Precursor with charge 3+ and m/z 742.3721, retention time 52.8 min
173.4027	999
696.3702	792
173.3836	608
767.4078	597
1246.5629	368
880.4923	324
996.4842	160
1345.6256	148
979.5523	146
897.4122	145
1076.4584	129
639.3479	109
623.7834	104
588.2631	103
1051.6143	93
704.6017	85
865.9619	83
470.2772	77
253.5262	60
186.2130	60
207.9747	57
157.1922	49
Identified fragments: y5 639.3479 | y6 696.3702 | y7 767.4078 | y8 880.4923 | y9 979.5523 | b8 1076.4584 | b10 1246.5629 | b11 1345.6256
Best hit: YWPQWAEDVAVLAGTYVTR, probable, 90%
Elemental formula: C105H149N25O29 | Mass error: -0.4 ppm | Bonds covered: 6 of 18 | Neutral mass: 2224.094 Da

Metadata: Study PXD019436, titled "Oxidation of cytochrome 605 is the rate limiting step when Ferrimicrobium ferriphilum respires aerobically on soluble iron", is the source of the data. The sample material stems from Ferrimicrobium acidiphilum DSM 19497. Conditions of this sample: run type: fraction series; strain: DSM 19497; material: cells; fraction: basic reverse phase fraction 05. Enzymatic digestion was performed using trypsin. Acquisition: HCD on Orbitrap Fusion.